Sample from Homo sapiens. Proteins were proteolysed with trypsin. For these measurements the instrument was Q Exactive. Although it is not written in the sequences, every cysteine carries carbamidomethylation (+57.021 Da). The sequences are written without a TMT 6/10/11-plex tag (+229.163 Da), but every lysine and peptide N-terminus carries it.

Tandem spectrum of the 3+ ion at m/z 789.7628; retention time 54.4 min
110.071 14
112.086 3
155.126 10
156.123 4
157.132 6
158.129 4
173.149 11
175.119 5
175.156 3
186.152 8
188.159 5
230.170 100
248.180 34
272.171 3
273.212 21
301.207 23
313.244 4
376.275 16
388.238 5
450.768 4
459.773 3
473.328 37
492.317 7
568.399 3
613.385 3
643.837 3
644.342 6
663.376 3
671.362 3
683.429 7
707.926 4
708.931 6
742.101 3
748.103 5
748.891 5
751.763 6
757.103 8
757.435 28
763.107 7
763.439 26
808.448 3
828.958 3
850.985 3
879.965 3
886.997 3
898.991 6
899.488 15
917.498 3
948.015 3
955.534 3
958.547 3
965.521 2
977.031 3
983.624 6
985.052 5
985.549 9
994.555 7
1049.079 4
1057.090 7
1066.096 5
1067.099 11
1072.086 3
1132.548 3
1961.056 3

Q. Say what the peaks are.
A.
ion	m/z
imm(R-NH3)	112.086
whole tag	230.170
a1	273.212
b1	301.207
y1	376.275
y6-H3PO4²⁺	450.768
y2	473.328
b5²⁺	492.317
int(PLK)	568.399
y4-H3PO4	613.385
y9-H3PO4²⁺	643.837
int(PLKD)	683.429
p-H3PO4³⁺	757.103
b10²⁺	828.958
b12-H3PO4²⁺	898.991
b5	983.624
y13-H3PO4²⁺	985.052
y13-H3PO4²⁺ isotope	985.549

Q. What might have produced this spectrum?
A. APLKDEQEMRAS[Phospho]PK
Confidence: almost certain, 99%

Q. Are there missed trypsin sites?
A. The count is 2, after K4 and R10.

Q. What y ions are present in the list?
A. y1 and y2.

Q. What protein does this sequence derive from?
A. E3 ubiquitin-protein ligase MYCBP2 (MYCBP2, O75592), residues 2974 to 2987.

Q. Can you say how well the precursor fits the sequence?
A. We calculate m/z 789.7619, so the error is +1.2 ppm.